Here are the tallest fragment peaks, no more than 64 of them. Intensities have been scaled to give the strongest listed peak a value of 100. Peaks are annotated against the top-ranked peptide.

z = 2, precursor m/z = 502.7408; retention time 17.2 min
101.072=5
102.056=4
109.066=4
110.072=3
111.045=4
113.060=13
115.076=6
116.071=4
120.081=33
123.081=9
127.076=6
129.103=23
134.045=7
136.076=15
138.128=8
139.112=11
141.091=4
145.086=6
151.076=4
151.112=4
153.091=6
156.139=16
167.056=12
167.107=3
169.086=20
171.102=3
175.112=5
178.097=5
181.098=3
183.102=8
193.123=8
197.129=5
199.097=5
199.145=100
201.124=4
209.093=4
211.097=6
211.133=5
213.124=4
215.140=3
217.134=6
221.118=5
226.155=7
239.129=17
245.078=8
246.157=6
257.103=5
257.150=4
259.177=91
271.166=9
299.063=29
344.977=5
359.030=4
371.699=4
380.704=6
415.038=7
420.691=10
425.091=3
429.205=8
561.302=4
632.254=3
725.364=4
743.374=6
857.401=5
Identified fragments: {"y1 +D": 134.045, "y6": 632.254, "y8 +PK": 857.401, "y8++": 429.205, "b7": 743.374, "y2-NH3": 245.078, "y8-NH3++": 420.691, "b7-H2O": 725.364, "a2": 217.134, "imm. Q": 101.072, "imm. E": 102.056, "imm. F": 120.081}
Assignment: FPKPEGSQD
Certainty: 90%
Share of listed intensity explained: 15%
Bonds covered: 4 of 8
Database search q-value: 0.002
From protein: Secretogranin-3 (Scg3, P47867)
Position in protein: 23-31
Species: Mus musculus
Observed mass: 1003.467 Da

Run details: The origin of the sample is Mus musculus. Conditions of this sample: material: brain; strain: C57BL/KS; genotype: Lepr db/+; health: lean control; time: age 15 weeks. Protease digestion: not performed. MS2 fragmentation method: HCD.